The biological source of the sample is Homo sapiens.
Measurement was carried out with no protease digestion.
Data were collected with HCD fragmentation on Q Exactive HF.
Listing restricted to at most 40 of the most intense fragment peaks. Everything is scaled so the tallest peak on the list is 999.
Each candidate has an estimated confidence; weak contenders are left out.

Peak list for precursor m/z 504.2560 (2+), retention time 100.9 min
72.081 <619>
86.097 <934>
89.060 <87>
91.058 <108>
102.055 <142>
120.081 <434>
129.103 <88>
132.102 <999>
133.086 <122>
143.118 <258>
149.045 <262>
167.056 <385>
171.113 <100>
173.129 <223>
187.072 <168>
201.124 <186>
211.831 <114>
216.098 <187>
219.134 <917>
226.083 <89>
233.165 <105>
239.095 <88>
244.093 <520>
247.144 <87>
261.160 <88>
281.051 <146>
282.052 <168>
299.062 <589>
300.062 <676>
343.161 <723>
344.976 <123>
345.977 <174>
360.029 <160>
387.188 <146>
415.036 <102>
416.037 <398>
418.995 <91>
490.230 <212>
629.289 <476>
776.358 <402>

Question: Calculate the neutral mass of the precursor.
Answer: By the relation M = (m/z − 1.00728) × 2, M is 1006.497 Da.

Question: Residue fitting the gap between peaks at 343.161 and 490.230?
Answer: Gap: 147.069 | Match: phenylalanine (F) | Residue mass: 147.068

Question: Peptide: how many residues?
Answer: 9 residues long.

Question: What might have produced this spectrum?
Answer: NEVFIGESL
Certainty: secure
Other candidates: none

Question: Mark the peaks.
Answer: [(132.102, "y1"), (219.134, "y2"), (244.093, "b2"), (343.161, "b3"), (490.230, "b4"), (201.124, "y2-H2O"), (387.188, "y4-H2O"), (226.083, "b2-H2O"), (216.098, "a2"), (143.118, "internal IG-CO"), (171.113, "internal IG"), (187.072, "internal GE"), (233.165, "internal FI-CO"), (247.144, "internal VF"), (261.160, "internal FI"), (72.081, "imm(V)"), (86.097, "imm(L/I)"), (102.055, "imm(E)"), (120.081, "imm(F)")]

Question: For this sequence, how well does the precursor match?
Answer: Referenced to the computed m/z of 504.2558, the error is +0.3 ppm.

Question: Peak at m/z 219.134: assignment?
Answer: The ion at m/z 219.134 is y2, corresponding to the last 2 residues (SL), charge 1+.

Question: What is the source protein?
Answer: NAD kinase 2, mitochondrial (NADK2, Q4G0N4), residues 276 to 284.